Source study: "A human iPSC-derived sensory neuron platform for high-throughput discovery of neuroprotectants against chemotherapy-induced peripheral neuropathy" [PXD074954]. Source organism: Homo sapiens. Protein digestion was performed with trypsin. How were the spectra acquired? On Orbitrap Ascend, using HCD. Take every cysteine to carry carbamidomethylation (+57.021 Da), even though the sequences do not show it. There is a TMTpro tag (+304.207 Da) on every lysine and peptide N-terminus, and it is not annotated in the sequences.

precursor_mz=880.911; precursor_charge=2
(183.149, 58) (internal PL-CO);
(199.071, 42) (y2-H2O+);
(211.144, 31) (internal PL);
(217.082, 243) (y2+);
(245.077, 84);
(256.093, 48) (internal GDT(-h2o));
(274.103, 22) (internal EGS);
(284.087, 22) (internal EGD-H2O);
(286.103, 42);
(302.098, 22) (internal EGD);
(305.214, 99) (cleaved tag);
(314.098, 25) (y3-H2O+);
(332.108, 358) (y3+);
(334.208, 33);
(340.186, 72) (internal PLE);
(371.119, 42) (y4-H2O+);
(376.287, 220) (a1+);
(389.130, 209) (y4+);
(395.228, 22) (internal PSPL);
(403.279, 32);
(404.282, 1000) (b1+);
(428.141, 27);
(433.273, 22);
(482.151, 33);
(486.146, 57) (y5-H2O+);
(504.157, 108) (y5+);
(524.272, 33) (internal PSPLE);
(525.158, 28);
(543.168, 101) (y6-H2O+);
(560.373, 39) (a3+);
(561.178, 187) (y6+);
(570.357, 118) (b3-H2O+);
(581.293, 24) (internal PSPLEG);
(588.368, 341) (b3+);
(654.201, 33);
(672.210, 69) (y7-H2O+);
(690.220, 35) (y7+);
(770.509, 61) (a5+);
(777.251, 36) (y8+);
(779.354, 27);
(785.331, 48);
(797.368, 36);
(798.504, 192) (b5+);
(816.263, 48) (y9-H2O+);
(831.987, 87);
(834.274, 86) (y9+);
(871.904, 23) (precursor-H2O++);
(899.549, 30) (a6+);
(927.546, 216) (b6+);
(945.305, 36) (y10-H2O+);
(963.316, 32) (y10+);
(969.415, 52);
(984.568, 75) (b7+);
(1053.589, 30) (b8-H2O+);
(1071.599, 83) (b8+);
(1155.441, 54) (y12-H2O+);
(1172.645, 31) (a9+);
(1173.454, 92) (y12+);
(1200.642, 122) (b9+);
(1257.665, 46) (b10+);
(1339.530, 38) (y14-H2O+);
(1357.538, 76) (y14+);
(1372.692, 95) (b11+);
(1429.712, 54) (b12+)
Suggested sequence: VPSPLEGSEGDGDT(-h2o)D
ID confidence: 0.75
Runners-up: VPSPLEGSEGDGDTD(-h2o), 0.15
The fragments leave the site open.
Taxon: Homo sapiens
Observed mass: 1759.807 Da